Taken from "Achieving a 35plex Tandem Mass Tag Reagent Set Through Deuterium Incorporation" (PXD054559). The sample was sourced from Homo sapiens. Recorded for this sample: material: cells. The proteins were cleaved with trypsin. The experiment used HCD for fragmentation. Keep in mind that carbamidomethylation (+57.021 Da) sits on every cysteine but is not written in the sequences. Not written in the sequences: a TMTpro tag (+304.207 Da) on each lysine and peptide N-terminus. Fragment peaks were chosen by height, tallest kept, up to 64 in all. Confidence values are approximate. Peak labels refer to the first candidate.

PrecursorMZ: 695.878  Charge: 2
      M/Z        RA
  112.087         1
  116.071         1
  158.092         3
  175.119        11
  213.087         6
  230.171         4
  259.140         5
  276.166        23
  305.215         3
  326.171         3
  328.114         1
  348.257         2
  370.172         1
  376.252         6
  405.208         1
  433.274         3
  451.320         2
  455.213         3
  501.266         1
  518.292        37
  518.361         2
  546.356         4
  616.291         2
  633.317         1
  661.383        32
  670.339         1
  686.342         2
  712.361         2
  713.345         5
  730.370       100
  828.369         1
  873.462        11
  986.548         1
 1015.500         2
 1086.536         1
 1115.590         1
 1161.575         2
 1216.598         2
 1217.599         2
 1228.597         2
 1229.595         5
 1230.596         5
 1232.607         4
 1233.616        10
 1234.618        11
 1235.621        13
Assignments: 175.119 = y1; 276.166 = y2; 405.208 = y3; 518.292 = y4; 633.317 = y5; 730.370 = y6; 1015.500 = y9; 376.252 = b1; 433.274 = b2; 546.356 = b3; 661.383 = b4; 873.462 = b6; 986.548 = b7; 1115.590 = b8; 158.092 = y1-17; 259.140 = y2-17; 501.266 = y4-17; 616.291 = y5-17; 712.361 = y6-18; 713.345 = y6-17; 828.369 = y7-17; 348.257 = a1; 518.361 = a3; 213.087 = DP internal; 326.171 = LDP internal; 328.114 = DPD internal; 455.213 = PDLE internal; 112.087 = imm. R-17; 305.215 = cleaved tag
ID: AGLDPDLETR (confidence 0.99)
Modifications: only the fixed ones
Chemical formula: C53[13C]7H100N14[15N]2O21
Calculated monoisotopic mass: 1389.7424 Da
Matched intensity: 80%
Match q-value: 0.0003
Species: Homo sapiens
Neutral mass: 1389.741 Da
Residues whose order the peaks leave open: none